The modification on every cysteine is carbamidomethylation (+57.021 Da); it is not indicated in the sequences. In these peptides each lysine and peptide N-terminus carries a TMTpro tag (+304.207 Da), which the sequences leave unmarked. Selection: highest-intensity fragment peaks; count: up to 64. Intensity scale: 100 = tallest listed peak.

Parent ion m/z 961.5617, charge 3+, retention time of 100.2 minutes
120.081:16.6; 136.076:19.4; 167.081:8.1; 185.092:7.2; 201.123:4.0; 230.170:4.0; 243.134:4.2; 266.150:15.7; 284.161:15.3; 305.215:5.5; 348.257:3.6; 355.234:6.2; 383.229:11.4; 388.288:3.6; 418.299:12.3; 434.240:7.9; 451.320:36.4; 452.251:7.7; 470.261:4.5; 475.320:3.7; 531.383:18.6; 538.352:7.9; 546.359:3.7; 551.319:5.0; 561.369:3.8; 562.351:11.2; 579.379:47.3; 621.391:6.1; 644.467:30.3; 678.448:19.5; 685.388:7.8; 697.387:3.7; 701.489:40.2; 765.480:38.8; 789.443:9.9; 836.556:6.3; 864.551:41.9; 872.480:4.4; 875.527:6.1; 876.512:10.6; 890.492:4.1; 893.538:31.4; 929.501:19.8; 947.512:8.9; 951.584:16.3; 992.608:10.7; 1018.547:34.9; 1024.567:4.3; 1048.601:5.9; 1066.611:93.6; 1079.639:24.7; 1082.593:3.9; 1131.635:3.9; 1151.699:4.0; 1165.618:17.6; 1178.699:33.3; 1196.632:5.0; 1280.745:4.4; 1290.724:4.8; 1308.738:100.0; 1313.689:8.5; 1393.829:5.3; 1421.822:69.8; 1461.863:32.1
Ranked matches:
  LLLGYSDIEIPSVVSVQSVQK (confidence 0.99)
Calculated monoisotopic mass: 2881.6662 Da | Precursor error: -1.0 ppm | Explained intensity: 80% | Protein match: Zinc finger and BTB domain containing 20 (Zbtb20, D4A1U1) | Residues: 152-172 | Species: Rattus norvegicus | Measured neutral mass: 2881.663 Da | Residues the ladder does not order: I8-E9, P11-V13
Assignments: 451.32: y1; 579.38: y2; 678.45: y3; 765.48: y4; 893.54: y5; 992.61: y6; 1079.64: y7; 1178.70: y8; 1461.86: y11; 418.30: b1; 531.38: b2; 644.47: b3; 701.49: b4; 864.55: b5; 951.58: b6; 1066.61: b7; 1308.74: b9; 1421.82: b10; 561.37: y2-H2O; 562.35: y2-NH3; 875.53: y5-H2O; 876.51: y5-NH3; 1082.59: y17-H2O++; 1048.60: b7-H2O; 1290.72: b9-H2O; 836.56: a5; 1280.75: a9; 1393.83: a10; 167.08: int PS-H2O; 185.09: int PS; 243.13: int IE; 266.15: int PSV-H2O; 284.16: int PSV; 383.23: int PSVV; 470.26: int PSVVS; 136.08: Imm-Y; 305.22: whole tag
Likely also present: AVANETGAFFFLINGPEIM(+15.99)SK, charge 3, m/z 960.85; its peaks: 475.32: b2; 538.35: y2; 546.36: b3; 685.39: y3; 789.44: b5; 890.49: b6; 947.51: b7; 1018.55: b8; 1024.57: y6; 1165.62: b9

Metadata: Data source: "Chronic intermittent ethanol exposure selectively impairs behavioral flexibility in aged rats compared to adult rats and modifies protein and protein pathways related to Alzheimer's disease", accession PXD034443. Derived from Rattus norvegicus. The sample: material: hippocampus; time: aged (70 weeks old at start); tmt mix: ethanol gavage and water gavage rats; fraction: 15. Protease: trypsin. Instrument of acquisition: Q Exactive HF.